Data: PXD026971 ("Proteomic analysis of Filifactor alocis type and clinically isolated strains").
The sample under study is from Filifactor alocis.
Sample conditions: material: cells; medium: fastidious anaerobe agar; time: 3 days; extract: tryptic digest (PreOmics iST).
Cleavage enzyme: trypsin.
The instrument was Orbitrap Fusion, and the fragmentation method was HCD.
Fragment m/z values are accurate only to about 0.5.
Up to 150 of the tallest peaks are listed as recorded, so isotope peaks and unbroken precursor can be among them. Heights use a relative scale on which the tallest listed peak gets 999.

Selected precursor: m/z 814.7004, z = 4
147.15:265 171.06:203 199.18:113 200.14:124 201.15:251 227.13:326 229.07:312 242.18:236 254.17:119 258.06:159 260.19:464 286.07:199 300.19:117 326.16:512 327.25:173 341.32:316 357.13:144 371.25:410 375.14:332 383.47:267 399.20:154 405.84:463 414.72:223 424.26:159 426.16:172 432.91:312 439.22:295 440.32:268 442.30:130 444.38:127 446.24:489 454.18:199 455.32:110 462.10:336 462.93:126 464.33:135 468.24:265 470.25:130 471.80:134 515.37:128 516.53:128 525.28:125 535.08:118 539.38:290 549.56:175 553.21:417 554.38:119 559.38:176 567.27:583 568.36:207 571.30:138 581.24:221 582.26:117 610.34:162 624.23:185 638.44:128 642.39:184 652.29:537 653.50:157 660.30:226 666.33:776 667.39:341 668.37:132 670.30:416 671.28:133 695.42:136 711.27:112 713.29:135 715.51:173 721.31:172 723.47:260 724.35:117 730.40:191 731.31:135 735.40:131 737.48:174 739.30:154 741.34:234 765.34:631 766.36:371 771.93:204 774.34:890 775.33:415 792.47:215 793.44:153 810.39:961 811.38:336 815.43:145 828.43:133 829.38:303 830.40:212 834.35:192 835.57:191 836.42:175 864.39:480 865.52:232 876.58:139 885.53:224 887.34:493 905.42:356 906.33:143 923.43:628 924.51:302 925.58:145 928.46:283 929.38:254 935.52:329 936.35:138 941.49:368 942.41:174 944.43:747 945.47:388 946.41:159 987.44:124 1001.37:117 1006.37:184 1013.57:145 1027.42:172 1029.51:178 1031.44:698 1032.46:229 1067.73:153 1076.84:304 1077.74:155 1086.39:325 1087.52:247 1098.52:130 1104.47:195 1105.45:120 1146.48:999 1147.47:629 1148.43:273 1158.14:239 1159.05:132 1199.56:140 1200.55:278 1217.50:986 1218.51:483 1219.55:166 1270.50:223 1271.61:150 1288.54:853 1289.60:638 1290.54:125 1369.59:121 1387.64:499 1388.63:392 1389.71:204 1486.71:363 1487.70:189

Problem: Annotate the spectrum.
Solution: y_1+ +K = 147.15 | y_2+ +L = 260.19 | y_3+ +D = 375.14 | y_4+ +A = 446.24 | y_5+ +I = 559.38 | y_6+ +T = 660.30 | y_7+ +N = 774.34 | y_8+ +I = 887.34 | y_9+ +G = 944.43 | y_10+ +S = 1031.44 | y_11+ +D = 1146.48 | y_12+ +A = 1217.50 | y_13+ +A = 1288.54 | y_14+ +V = 1387.64 | y_15+ +V = 1486.71 | y_21++ = 1076.84 | y_22++ +Y = 1158.14 | b_2+ +VE = 229.07 | b_3+ +G = 286.07 | b_4+ +L = 399.20 | b_5+ +A = 470.25 | b_6+ +T = 571.30 | b_7+ +V = 670.30 | b_8+ +A = 741.34 | b_9+ +S = 828.43 | b_10+ +I = 941.49 | b_11+ +Y = 1104.47 | b_17++ = 885.53 | b_18++ +V = 935.52 | y_3-H2O+ = 357.13 | y_12-H2O+ = 1199.56 | y_12-NH3+ = 1200.55 | y_14-H2O+ = 1369.59 | b_7-H2O+ = 652.29 | b_10-H2O+ = 923.43 | a_3+ = 258.06 | a_8+ = 713.29 | b_7+ iso1 = 671.28 | y_7+ iso1 = 775.33 | b_10-H2O+ iso1 = 924.51 | b_10+ iso1 = 942.41 | y_9+ iso1 = 945.47 | y_10+ iso1 = 1032.46 | b_11+ iso1 = 1105.45 | y_11+ iso1 = 1147.47 | y_12+ iso1 = 1218.51 | y_13+ iso1 = 1289.60 | y_14+ iso1 = 1388.63 | y_15+ iso1 = 1487.70

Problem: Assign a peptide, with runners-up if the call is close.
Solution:
- VEGLATVASIYPEVIQVVVAADSGINTIADLK - 0.99

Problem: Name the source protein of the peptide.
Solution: TRAP transporter solute receptor, TAXI family (HMPREF0389_00704, D6GPT1), residues 126 to 157.

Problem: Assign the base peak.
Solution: m/z 1146.48 is labelled y_11+, which refers to the last 11 residues (DSGINTIADLK), charge 1+.